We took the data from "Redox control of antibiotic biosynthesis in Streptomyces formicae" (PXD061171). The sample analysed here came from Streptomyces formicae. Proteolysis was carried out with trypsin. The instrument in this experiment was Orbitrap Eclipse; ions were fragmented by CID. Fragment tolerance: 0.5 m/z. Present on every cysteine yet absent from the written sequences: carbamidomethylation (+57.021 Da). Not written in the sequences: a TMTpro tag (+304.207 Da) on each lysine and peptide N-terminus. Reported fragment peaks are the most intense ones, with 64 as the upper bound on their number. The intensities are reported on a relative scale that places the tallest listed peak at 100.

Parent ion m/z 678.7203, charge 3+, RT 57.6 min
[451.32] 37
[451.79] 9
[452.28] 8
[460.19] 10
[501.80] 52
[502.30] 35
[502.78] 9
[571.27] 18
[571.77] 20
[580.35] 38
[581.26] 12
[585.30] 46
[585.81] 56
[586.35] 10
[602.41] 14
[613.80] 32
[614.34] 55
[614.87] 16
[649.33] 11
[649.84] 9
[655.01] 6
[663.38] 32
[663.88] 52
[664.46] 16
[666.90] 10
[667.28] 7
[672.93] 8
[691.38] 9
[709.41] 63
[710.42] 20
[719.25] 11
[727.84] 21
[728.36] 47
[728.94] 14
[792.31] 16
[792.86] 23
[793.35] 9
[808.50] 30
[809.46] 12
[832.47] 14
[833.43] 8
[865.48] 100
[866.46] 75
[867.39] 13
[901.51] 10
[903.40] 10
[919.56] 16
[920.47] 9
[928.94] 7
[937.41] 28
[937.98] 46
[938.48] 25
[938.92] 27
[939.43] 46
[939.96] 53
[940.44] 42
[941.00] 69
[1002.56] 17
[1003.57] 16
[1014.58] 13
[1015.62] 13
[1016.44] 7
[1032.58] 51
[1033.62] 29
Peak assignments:
451.32: y1+ +K
580.35: y2+ +E
709.41: y3+ +E
808.50: y4+ +V
865.48: y5+ +G
1002.56: y6+ +H
501.80: y6++
832.47: b5+
919.56: b6+ +S
460.19: b6++
1032.58: b7+ +L
585.81: b8++ +H
614.34: b9++ +G
663.38: b10++ +V
728.36: b11++ +E
901.51: b6-H2O+
1014.58: b7-H2O+
691.38: y3-H2O+ or a4+
672.93: precursor-H2O+++
581.26: y2+ isotope
710.42: y3+ isotope
809.46: y4+ isotope
833.43: b5+ isotope
920.47: b6+ isotope
1033.62: b7+ isotope
Possible identities:
- TQQGLSLHGVEEK (confident)
PTMs: only the fixed ones
Precursor mass error: -0.6 ppm
Share of listed intensity explained: 45%
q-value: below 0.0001
Order not shown by the fragments: T1-L5